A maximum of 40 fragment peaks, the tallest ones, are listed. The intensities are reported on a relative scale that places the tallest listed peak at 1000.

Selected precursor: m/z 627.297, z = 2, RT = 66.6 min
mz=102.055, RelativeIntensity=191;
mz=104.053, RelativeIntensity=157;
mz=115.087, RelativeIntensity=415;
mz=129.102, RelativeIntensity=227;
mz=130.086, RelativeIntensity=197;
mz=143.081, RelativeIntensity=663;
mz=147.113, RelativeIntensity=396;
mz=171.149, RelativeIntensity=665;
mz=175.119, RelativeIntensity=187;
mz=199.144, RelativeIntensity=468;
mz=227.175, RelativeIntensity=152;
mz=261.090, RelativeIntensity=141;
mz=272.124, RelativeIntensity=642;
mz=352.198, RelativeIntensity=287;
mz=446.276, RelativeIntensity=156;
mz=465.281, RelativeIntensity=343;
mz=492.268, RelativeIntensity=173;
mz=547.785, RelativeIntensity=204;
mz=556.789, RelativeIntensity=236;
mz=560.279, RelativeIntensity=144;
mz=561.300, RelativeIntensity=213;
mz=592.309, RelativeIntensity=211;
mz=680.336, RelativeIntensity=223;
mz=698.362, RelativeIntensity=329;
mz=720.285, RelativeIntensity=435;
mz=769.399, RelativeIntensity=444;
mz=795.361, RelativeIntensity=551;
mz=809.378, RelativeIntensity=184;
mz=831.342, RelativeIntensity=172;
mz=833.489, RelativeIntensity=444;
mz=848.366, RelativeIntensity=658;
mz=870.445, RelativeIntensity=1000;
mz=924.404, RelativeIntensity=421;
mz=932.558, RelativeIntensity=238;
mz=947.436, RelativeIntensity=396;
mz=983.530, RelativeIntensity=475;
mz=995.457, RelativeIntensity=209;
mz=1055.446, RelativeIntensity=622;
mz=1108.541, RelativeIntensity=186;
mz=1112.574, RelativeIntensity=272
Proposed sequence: VVMEN[Deamidated]GTAEFR (99%)
PTMs: deamidation on N5
Elemental formula: C53H84N14O19S
Calculated monoisotopic mass: 1252.5758 Da
Explained intensity: 25%
Cleavages seen: 5 of 10
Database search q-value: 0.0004
Order not shown by the fragments: G6-F10
Explained peaks:
y1	175.119
y6	680.336
y7	795.361
y8	924.404
y9	1055.446
b2	199.144
a2	171.149
imm. E	102.055
imm. M	104.053

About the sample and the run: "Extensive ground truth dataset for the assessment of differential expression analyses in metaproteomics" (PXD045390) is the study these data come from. Peptides were generated by digestion with trypsin. The instrument in this experiment was Orbitrap Exploris 480; ions were fragmented by HCD.